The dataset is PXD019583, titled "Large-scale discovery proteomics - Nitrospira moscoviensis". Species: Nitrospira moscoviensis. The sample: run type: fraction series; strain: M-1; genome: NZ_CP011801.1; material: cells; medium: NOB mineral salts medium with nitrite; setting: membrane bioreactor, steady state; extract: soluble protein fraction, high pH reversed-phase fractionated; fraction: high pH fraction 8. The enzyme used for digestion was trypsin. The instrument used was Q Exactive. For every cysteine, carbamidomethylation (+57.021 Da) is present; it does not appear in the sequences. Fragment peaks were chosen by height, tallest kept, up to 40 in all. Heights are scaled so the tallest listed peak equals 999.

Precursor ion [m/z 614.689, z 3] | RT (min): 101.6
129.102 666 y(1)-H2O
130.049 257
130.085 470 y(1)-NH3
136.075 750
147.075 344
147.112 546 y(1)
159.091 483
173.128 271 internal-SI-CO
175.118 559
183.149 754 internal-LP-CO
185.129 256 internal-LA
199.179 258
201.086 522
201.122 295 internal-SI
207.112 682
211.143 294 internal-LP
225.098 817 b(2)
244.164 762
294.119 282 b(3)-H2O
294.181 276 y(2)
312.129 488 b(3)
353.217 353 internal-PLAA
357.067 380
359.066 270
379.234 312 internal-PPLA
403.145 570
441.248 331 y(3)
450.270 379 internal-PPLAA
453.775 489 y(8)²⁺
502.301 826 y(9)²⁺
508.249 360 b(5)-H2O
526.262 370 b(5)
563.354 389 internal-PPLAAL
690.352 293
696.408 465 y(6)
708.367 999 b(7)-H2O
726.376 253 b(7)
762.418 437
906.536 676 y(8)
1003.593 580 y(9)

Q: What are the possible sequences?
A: SHSITVTLPPLAALFFK, almost certain, 99%

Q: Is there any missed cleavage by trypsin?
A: No site was missed.

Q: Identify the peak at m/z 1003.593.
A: The identity of the m/z 1003.593 peak is y(9): the last 9 residues (PPLAALFFK), charge 1+.